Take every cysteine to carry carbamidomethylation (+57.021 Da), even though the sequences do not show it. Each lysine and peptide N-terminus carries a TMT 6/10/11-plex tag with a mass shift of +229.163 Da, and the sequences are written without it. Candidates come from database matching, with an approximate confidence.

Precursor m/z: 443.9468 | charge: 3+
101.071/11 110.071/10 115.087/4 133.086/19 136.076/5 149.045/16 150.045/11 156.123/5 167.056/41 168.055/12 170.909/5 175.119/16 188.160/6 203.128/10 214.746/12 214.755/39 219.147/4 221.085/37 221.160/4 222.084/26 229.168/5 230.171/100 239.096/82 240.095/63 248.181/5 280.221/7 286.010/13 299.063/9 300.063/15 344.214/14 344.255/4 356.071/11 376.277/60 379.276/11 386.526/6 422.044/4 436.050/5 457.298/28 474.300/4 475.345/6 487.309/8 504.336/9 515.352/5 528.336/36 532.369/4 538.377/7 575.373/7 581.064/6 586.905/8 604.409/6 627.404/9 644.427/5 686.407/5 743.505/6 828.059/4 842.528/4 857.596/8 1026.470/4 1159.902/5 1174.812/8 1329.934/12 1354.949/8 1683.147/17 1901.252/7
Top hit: NLAVQAQK
Estimated probability: 99%
Competing matches: none close
Modifications: only the fixed ones | Calculated mass: 1328.8182 Da | Share of listed intensity explained: 30% | Backbone bonds with an ion: 7 of 7 | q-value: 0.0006 | Order not shown by the fragments: none
Peaks accounted for: 376.277: y1+, 504.336: y2+, 575.373: y3+, 344.214: b1+, 457.298: b2+, 528.336: b3+, 627.404: b4+, 487.309: y2-NH3+, 686.407: y4-NH3+, 101.071: imm Q, 230.171: intact tag

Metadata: Sample organism: Homo sapiens. Recorded for this sample: strain: iPSC line with NKX2-1 GFP and SFTPC tdTomato reporters; material: iPSC-derived alveolar epithelial type 2 cells; genotype: doxycycline-inducible KRAS G12D in AAVS1; extract: whole proteome; tmt mix: doxycycline vs vehicle. Proteolysis was carried out with trypsin. The peptides were measured on Q Exactive HF-X. The software merged each recognised isotope cluster into one peak at charge 1.